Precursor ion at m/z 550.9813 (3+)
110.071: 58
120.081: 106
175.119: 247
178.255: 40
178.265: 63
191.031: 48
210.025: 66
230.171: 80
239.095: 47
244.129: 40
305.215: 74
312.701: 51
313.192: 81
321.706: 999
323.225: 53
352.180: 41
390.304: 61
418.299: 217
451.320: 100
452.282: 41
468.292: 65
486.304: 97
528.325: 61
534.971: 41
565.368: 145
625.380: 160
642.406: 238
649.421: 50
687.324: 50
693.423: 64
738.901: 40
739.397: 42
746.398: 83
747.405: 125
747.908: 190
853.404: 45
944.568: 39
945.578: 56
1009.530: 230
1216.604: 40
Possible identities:
  [TMTpro]-LFQSNDPTLRR: 0.99
Molecular formula: C66[13C]7H120N20[15N]2O21 | Intensity explained: 65% | Backbone bonds with an ion: 5 of 10 | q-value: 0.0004 | Protein's organism: Mus musculus | Observed mass: 1649.922 Da | Residues the ladder does not order: S4-D6, P7-R10
Fragment annotation:
- 175.119: y1 +R
- 642.406: y5
- 321.706: y5^2
- 418.299: b1 +[TMTpro]-L
- 565.368: b2 +F
- 693.423: b3 +Q
- 1009.530: b6 +SND
- 528.325: y4-NH3
- 625.380: y5-NH3
- 312.701: y5-H2O^2
- 313.192: y5-NH3^2
- 1216.604: y10-NH3
- 390.304: a1
- 468.292: internal PTLR
- 120.081: immonium F
- 305.215: cleaved tag

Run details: The biological source of the sample is Mus musculus. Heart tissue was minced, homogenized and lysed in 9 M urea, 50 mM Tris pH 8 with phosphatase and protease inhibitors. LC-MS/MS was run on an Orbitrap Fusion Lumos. The enzyme used for digestion was trypsin. The instrument in this experiment was Orbitrap Fusion Lumos; ions were fragmented by HCD.